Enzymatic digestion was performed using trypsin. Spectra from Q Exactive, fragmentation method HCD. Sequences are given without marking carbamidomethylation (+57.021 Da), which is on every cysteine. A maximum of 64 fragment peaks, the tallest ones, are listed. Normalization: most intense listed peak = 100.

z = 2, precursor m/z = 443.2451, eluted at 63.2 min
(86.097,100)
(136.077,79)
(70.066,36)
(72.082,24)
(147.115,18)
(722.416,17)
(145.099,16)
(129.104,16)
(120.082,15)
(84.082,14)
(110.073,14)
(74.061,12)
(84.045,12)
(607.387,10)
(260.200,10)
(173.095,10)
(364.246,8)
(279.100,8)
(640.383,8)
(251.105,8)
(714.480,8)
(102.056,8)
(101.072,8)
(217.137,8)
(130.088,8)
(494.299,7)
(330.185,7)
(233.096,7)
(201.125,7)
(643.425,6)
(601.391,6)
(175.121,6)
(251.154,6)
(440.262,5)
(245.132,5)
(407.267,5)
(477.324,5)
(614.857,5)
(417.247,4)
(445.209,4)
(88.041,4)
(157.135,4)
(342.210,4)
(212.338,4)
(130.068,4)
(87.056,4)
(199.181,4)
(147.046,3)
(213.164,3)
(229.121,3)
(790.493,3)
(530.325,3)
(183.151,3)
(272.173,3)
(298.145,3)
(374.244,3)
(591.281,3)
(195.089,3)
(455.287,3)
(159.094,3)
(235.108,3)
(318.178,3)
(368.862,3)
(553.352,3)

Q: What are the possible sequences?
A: {"YDLSFLK": 0.99}

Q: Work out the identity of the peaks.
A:
- immonium L/I, 86.097
- immonium Y, 136.077
- y1, 147.115
- y6, 722.416
- y1-H2O, 129.104
- immonium F, 120.082
- immonium K-NH3, 84.082
- y5, 607.387
- y2, 260.200
- b2, 279.100
- a2, 251.105
- y1-NH3, 130.088
- y4, 494.299
- int. LS, 201.125
- y3, 407.267
- immonium D, 88.041
- int. DL, 229.121
- int. SF, 235.108